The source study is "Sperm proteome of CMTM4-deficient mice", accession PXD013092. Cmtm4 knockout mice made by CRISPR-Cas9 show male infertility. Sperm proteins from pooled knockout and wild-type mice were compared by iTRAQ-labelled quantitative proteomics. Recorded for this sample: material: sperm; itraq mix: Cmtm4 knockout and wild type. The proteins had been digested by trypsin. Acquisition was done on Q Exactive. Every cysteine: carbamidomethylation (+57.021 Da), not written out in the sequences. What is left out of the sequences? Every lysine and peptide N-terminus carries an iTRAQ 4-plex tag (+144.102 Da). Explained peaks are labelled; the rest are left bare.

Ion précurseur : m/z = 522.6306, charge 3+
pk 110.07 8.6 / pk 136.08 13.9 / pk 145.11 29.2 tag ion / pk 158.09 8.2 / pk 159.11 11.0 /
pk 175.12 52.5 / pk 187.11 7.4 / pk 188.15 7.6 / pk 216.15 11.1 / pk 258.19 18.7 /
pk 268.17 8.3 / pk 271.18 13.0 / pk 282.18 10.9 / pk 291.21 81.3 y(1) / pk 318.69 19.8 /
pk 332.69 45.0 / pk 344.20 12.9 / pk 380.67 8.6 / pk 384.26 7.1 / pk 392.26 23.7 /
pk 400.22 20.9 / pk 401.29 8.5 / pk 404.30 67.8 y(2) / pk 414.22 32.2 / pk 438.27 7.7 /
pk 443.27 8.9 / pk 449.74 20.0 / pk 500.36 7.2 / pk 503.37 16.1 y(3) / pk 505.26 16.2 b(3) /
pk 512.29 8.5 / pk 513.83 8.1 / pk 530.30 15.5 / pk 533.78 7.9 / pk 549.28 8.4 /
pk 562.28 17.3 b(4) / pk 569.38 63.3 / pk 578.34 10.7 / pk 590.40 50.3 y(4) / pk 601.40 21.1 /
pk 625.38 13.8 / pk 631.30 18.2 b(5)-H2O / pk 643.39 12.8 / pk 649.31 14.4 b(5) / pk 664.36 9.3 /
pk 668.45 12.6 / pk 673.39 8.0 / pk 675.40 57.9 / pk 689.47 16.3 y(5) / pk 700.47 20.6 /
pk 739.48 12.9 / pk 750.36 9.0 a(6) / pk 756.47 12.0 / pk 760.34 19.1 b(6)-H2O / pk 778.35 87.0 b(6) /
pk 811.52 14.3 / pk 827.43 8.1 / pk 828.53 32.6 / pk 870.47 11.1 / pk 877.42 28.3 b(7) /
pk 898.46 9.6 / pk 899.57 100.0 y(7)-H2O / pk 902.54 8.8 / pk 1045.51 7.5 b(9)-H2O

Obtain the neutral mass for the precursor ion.
1564.870 Da, obtained as 3 × (m/z − 1.00728).

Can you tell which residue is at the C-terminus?
Lysine, written K.

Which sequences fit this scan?
TMQGSEVVSVLK
Conf.: 99%

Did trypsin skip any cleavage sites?
None were missed.

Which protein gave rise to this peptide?
Programmed cell death 6-interacting protein (Pdcd6ip, Q9WU78), residues 542 to 553.

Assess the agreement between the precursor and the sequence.
The calculated m/z equals 522.6319; accordingly, the error equals -2.5 ppm.

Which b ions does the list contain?
b3, b4, b5, b6 and b7.